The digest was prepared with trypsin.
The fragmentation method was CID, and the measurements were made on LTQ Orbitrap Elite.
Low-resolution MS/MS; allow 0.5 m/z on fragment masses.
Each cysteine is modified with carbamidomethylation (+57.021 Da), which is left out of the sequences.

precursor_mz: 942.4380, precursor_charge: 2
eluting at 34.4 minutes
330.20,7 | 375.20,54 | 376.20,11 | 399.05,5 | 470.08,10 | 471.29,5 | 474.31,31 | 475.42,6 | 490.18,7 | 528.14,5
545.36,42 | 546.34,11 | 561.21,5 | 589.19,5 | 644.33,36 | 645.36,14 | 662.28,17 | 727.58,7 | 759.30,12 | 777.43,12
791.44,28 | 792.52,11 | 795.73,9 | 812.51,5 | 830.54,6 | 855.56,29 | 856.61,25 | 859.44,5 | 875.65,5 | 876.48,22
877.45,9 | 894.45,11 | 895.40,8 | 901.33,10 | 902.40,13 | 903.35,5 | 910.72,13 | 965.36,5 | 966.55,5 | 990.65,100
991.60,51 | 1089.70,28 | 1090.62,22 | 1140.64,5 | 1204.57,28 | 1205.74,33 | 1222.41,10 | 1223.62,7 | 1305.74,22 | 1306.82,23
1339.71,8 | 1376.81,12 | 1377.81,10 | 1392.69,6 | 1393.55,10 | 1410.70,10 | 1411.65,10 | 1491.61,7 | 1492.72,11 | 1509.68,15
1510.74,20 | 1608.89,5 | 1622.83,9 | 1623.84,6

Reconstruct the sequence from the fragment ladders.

In neutral form, the 2+ precursor at m/z 942.4380 has a mass of 1882.861 Da.

y ladder from the C-terminus, baseline water + proton = 19.018:
y(n) 375.20: +356.18 = an unread stretch
y(n) 474.31: +99.11 = V
y(n) 545.36: +71.05 = A
y(n) 644.33: +98.97 = V
y(n) 791.44: +147.11 = maybe F, or M(+15.99)
y(n) 990.65: +199.21 = a gap that could be A + K/Q
y(n) 1089.70: +99.05 = V
y(n) 1204.57: +114.87 = D
y(n) 1305.74: +101.17 = T
y(n) 1376.81: +71.07 = A
Taking the last y ion from MH+ leaves 507.06 = an unread stretch

b series, reading in from the N-terminus, initial value a proton (1.007):
b(n) 894.45: +893.44 = an unread stretch
b(n) 965.36: +70.91 = A
b(n) 1339.71: +374.35 = an unread stretch
b(n) 1410.70: +70.99 = A
b(n) 1509.68: +98.98 = V
b(n) 1622.83: +113.15 = L/I
Remaining mass between the last b ion and MH+ - H2O: 243.03 = a gap that could be D + K/Q, or E + N, or G + W, or R + S

Across the two ladders, b 965.36 to the complement of y 791.44: 128.08 = K/Q

From these steps alone: [gap 507.06]ATDVA(K/Q)[gap 147.11]VAVL[gap 243.03]. Read L as L or I.

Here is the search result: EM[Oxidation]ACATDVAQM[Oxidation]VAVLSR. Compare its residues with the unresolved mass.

EM[Oxidation]AC[Carbamidomethyl] accounts for the 507.06 gap (calc. 507.146).
M[Oxidation] accounts for the 147.11 gap (calc. 147.035).
SR accounts for the 243.03 gap (calc. 243.133).
Peptide mass: 1882.859 Da (calculated).

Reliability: very strong, 99%
What each peak is:
| m/z | ion |
|---|---|
| 375.20 | y3 |
| 474.31 | y4 |
| 545.36 | y5 |
| 644.33 | y6 |
| 791.44 | y7 |
| 990.65 | y9 |
| 1089.70 | y10 |
| 1204.57 | y11 |
| 1305.74 | y12 |
| 1376.81 | y13 |
| 894.45 | b8 |
| 965.36 | b9 |
| 1339.71 | b12 |
| 1410.70 | b13 |
| 1509.68 | b14 |
| 1622.83 | b15 |
| 902.40 | y8-NH3 |
| 330.20 | b3-H2O |
| 490.18 | b4-H2O |
| 561.21 | b5-H2O |
| 662.28 | b6-H2O |
| 777.43 | b7-H2O |
| 876.48 | b8-H2O |
| 1222.41 | b11-H2O |
| 1392.69 | b13-H2O |
| 1393.55 | b13-NH3 |
| 1491.61 | b14-H2O |
| 1492.72 | b14-NH3 |
| 376.20 | y3+i |
| 475.42 | y4+i |
| 546.34 | y5+i |
| 645.36 | y6+i |
| 792.52 | y7+i |
| 877.45 | b8-H2O+i |
| 895.40 | b8+i |
| 903.35 | y8-NH3+i |
| 991.60 | y9+i |
| 1090.62 | y10+i |
| 1377.81 | y13+i |
| 1411.65 | b13+i |
| 1623.84 | b15+i |